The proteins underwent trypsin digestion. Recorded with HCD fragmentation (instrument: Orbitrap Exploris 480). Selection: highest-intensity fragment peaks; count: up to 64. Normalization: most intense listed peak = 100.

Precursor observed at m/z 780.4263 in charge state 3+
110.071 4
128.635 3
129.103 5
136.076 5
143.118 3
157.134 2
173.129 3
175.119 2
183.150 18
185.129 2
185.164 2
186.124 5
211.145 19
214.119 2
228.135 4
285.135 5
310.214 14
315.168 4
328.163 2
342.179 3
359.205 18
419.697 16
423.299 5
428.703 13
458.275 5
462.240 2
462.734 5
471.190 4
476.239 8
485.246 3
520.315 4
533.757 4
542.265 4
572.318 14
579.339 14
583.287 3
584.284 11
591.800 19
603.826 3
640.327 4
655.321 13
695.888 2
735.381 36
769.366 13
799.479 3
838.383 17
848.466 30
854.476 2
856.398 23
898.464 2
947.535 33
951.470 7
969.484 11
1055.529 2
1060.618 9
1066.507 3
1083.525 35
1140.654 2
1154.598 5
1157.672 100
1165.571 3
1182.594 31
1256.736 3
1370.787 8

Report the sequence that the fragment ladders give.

Charge 3+ and m/z 780.4263 put the neutral mass of the precursor at 2338.257 Da.

We read the y series from the C-terminus, starting from water plus a proton (19.018):
y1 175.119: +156.101 = R
y3 359.205: +184.086 = tentatively P + S, order unknown
y4 458.275: +99.070 = V
y5 572.318: +114.043 = N
y6 735.381: +163.063 = Y
y7 848.466: +113.085 = L/I
y8 947.535: +99.069 = V
y9 1060.618: +113.083 = L/I
y10 1157.672: +97.054 = P
y11 1256.736: +99.064 = V
y12 1370.787: +114.051 = N
Subtract the last y ion from the whole peptide (MH+): 968.48 = a gap (residues unknown)

b series, N-terminal residue first, counted from a proton (1.007):
b2 285.135: +284.128 = tentatively F + H, order unknown
b 584.284: +299.149 = tentatively L/I + W, order unknown
b 655.321: +71.037 = A
b 769.366: +114.045 = N
b 856.398: +87.032 = S
b 969.484: +113.086 = L/I
b 1083.525: +114.041 = N
b 1182.594: +99.069 = V

That gives <gap 284.128><gap 299.149>ANSLNVPLVLYNV<gap 184.086>R; these steps do not settle the rest. L = Leu or Ile.

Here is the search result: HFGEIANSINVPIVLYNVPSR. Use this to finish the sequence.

284.128 Da is HF, whose residues add up to 284.127.
299.149 Da is GEI, whose residues add up to 299.148.
184.086 Da is PS, whose residues add up to 184.085.
The whole peptide comes to 2338.243 Da, against 2338.257 measured.

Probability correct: 99%
Peak labels:
- 110.071: imm(H)
- 136.076: imm(Y)
- 157.134: internal-IA-CO
- 175.119: y1
- 183.150: internal-PI-CO
- 185.129: internal-IA
- 186.124: internal-NV-CO
- 211.145: internal-PI
- 214.119: internal-NV
- 228.135: internal-IN
- 285.135: b2
- 310.214: internal-VPI
- 315.168: internal-NSI
- 328.163: b6(2+)
- 342.179: y3-NH3
- 359.205: y3
- 419.697: b8-H2O(2+)
- 423.299: internal-PIVL
- 428.703: b8(2+)
- 458.275: y4
- 476.239: b9-H2O(2+)
- 485.246: b9(2+)
- 533.757: b10-NH3(2+)
- 542.265: b10(2+)
- 572.318: y5
- 579.339: y10(2+)
- 583.287: b11-NH3(2+)
- 584.284: b5
- 591.800: b11(2+)
- 640.327: b12(2+)
- 655.321: b6
- 735.381: y6
- 769.366: b7
- 838.383: b8-H2O
- 848.466: y7
- 856.398: b8
- 947.535: y8
- 951.470: b9-H2O
- 969.484: b9
- 1055.529: a10
- 1060.618: y9
- 1066.507: b10-NH3
- 1083.525: b10
- 1140.654: y10-NH3
- 1154.598: a11
- 1157.672: y10
- 1165.571: b11-NH3
- 1182.594: b11
- 1256.736: y11
- 1370.787: y12